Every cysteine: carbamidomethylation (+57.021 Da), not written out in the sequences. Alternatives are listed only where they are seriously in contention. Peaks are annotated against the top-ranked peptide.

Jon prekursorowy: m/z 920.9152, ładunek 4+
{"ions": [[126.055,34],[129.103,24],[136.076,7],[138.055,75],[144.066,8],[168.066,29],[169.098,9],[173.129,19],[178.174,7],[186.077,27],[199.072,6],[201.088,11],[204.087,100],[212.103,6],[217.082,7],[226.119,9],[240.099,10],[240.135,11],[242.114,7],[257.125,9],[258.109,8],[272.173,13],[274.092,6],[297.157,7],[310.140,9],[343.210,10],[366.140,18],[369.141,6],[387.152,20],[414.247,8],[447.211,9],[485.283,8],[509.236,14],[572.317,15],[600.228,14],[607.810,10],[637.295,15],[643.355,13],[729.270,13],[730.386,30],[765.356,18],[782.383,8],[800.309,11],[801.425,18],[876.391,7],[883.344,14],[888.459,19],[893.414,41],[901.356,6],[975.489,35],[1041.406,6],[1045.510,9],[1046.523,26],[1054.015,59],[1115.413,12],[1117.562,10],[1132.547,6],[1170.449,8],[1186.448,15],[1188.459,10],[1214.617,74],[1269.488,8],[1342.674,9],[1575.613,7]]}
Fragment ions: {"169.098": "internal PA", "199.072": "internal SE-H2O", "201.088": "internal AE", "212.103": "internal PGG", "217.082": "internal SE", "226.119": "internal QP", "240.099": "b3-H2O", "240.135": "internal PAA", "257.125": "internal QQ", "258.109": "b3", "272.173": "y2", "297.157": "internal QPA", "310.140": "internal PPD", "343.210": "y3", "369.141": "b4-H2O", "387.152": "b4", "414.247": "y4", "485.283": "y5", "509.236": "internal PPDAQ", "572.317": "y6", "607.810": "y14^2", "643.355": "y7", "730.386": "y8", "801.425": "y9", "888.459": "y10", "975.489": "y11", "1045.510": "y23-NH3^2", "1046.523": "y12", "1054.015": "y23^2", "1115.413": "b12", "1117.562": "y13", "1186.448": "b13", "1214.617": "y14", "1269.488": "b14-H2O", "1342.674": "y15"}
Ranked matches: {"EGAEPGGSEGDEATASEPPDAQGAQQPAASSASASAAAPR": "90%"}
Modified residues: none
Chemical formula: C147H230N46O65
Mass error: +5.7 ppm
Bonds covered: 19 of 39
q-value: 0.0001
Protein match: Coiled-coil domain-containing protein 177 (Ccdc177, Q3UHB8)
Protein's organism: Mus musculus
Measured neutral mass: 3679.632 Da
Stretches of unproven order: E1-A3, P5-E12, T14-E17, P18-Q25, P39-R40

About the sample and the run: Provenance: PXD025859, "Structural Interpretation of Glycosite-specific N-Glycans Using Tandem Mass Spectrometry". Conditions of this sample: organism: Mus musculus; material: brain; treatment: untreated; extract: MAX glycopeptide enrichment. Digestion: trypsin. Fragmentation: HCD; instrument: Orbitrap Fusion Lumos.